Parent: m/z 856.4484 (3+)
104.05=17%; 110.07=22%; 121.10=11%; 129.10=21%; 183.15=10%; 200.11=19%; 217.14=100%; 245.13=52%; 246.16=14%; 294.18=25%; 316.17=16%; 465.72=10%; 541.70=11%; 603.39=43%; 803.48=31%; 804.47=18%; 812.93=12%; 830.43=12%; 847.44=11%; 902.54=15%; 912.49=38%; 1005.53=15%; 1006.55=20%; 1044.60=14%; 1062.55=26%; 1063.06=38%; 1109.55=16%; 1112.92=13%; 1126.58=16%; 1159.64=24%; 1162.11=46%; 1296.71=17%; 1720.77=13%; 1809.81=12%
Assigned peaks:
m/z 294.18: y2
m/z 603.39: y5
m/z 803.48: y7
m/z 902.54: y8
m/z 1044.60: y10
m/z 1159.64: y11
m/z 1296.71: y12
m/z 912.49: y17^2
m/z 1005.53: y18^2
m/z 1062.55: y19^2
m/z 1126.58: y20^2
m/z 1162.11: y21^2
m/z 245.13: b2
m/z 316.17: b3
m/z 129.10: y1-H2O
m/z 847.44: y16-NH3^2
m/z 217.14: a2
m/z 200.11: int. AQ
m/z 104.05: imm M
m/z 110.07: imm H
Assignment: MLAQNWISQAQHDAAVAEPLVFK (prob. 0.99)
Chemical formula: C116H179N31O33S; Precursor mass error: +9.0 ppm; Backbone bonds with an ion: 12 of 22; Measured neutral mass: 2566.323 Da

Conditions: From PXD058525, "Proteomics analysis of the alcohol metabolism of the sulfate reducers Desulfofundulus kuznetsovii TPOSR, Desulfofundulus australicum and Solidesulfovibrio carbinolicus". Sample details: material: cells; genotype: wild type; treatment: electron donor: ethanol; dose: 20 mM; medium: sulfate basal medium with cobalt and vitamin B12; time: mid-exponential phase. Proteins were subjected to digestion with trypsin. Peptides were fragmented with HCD and the spectra were recorded on Orbitrap Exploris 480.